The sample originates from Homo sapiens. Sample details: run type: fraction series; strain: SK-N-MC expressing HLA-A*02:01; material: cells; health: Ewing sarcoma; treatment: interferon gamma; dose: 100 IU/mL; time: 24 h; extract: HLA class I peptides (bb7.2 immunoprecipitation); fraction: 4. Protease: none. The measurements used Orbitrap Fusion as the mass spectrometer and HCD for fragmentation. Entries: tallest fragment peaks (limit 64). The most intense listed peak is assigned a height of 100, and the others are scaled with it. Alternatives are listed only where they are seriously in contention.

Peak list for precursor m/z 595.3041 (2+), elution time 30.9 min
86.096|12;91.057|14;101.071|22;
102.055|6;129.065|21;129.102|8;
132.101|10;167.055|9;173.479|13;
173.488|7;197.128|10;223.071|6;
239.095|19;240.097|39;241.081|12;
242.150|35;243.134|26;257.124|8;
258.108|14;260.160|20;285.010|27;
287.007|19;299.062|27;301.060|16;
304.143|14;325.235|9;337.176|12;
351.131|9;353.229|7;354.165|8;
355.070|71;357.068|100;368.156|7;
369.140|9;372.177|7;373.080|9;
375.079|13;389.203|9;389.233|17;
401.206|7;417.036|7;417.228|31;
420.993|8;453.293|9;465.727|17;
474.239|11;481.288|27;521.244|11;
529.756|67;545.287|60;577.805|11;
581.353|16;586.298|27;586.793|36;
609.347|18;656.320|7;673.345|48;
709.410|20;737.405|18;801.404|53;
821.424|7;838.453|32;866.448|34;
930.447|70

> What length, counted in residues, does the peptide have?
Residues: 9.

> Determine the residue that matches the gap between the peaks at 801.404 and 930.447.
The step is 129.043; glutamate (E) has residue mass 129.043 and matches it.

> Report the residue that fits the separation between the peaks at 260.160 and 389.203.
They sit 129.043 apart, and that matches glutamate (E) (residue mass 129.043).

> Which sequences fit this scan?
#1 RM[+15.9949]LQQQEQL, probability 0.99

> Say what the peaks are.
* 930.45 = b7
* 529.76 = b8²⁺
* 545.29 = b4
* 801.40 = b6
* 673.35 = b5
* 240.10 = internal QE-H2O
* 586.79 = prec-NH3²⁺
* 242.15 = y2-H2O
* 866.45 = b7-CH4SO
* 417.23 = b3
* 586.30 = prec-H2O²⁺
* 481.29 = b4-CH4SO
* 243.13 = y2-NH3
* 101.07 = Q immonium
* 260.16 = y2
* 609.35 = b5-CH4SO
* 737.41 = b6-CH4SO
* 465.73 = b7²⁺
* 389.23 = a3
* 258.11 = internal QE
* 304.14 = b2
* 86.10 = L/I immonium
* 337.18 = b5²⁺
* 521.24 = b8-NH3²⁺
* 132.10 = y1
* 389.20 = y3
* 257.12 = internal QQ
* 372.18 = y3-NH3
* 401.21 = b6²⁺
* 353.23 = b3-CH4SO
* 656.32 = b5-NH3
* 102.06 = E immonium

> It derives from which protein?
Pericentriolar material 1 protein (PCM1, Q15154), residues 285 to 293.

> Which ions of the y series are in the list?
y1, y2 and y3.

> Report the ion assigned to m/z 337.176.
That peak, m/z 337.176, is b5²⁺: the first 5 residues (RMLQQ), charge 2+.